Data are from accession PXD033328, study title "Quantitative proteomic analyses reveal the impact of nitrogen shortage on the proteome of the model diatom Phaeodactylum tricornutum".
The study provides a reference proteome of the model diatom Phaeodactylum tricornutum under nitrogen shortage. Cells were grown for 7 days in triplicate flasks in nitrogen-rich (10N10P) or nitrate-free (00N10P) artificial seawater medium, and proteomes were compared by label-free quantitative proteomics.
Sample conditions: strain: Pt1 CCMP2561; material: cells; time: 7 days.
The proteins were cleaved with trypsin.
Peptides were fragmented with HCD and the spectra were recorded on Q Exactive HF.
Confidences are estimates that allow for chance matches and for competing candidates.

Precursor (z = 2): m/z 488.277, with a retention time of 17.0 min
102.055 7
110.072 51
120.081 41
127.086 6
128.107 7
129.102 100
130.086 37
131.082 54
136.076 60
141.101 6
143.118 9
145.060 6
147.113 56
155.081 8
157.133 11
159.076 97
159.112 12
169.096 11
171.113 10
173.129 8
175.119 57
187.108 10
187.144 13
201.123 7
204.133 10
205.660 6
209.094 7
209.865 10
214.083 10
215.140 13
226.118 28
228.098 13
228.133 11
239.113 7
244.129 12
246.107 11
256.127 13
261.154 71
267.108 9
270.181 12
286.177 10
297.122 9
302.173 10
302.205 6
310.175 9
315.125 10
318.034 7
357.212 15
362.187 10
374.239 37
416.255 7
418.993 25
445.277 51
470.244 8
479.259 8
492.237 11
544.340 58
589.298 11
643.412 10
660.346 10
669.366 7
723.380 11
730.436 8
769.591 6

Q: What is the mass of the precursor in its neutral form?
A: From (m/z − 1.00728) × 2 we get 974.539 Da.

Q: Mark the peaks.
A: y1-18 (129.102); y1-17 (130.086); a2 (131.082); internal VA-28 (143.118); internal GS (145.060); y1 (147.113); b2 (159.076); internal SV-28 (159.112); internal SV-18 (169.096); internal VA (171.113); internal SV (187.108); b3-18 (228.098); internal IN (228.133); y2-17 (244.129); b3 (246.107); y2 (261.154); internal VVA (270.181); internal SVV (286.177); b4-18 (315.125); y3-17 (357.212); y3 (374.239); y4 (445.277); y5 (544.340); y6 (643.412); y7 (730.436)

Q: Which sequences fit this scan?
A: TGSSVVAINK, probability 0.99

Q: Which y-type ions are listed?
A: y1, y2, y3, y4, y5, y6 and y7.